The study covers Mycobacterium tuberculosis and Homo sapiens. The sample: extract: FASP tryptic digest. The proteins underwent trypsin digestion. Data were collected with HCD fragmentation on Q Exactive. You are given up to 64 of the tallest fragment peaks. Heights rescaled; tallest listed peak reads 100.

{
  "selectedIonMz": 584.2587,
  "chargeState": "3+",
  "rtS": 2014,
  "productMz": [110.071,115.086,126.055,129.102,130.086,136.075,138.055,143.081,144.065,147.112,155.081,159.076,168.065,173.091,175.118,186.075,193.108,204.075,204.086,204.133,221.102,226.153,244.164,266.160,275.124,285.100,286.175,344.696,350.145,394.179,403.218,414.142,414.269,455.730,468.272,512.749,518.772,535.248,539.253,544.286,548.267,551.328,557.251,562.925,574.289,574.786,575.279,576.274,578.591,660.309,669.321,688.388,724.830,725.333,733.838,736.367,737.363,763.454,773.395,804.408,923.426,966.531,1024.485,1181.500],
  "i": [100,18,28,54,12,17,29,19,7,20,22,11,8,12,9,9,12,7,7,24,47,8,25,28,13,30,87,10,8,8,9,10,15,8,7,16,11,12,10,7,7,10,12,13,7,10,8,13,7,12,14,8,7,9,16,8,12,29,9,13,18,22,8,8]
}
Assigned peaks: 286.175 = y3+; 414.269 = y4+; 551.328 = y5+; 688.388 = y6+; 344.696 = y6++; 518.772 = y10++; 669.321 = y13++; 733.838 = y14++; 535.248 = y15+++; 285.100 = b2+; 414.142 = b3+; 574.289 = y11-H2O++; 574.786 = y11-NH3++; 660.309 = y13-H2O++; 724.830 = y14-H2O++; 725.333 = y14-NH3++; 221.102 = b2-CH4SO+; 350.145 = b3-CH4SO+; 562.925 = precursor-CH4SO+++; 403.218 = internal HHK; 110.071 = imm(H)
Interpretation: M[Oxidation]HEGDEGPGHHHKPGL [very likely]
Modifications: oxidation on M1
Elemental formula: C73H107N25O24S
Precursor mass error: -5.6 ppm
Share of listed intensity explained: 41%
Backbone bonds with an ion: 8 of 15
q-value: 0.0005
Species: Homo sapiens
Termini: one end was not made by the enzyme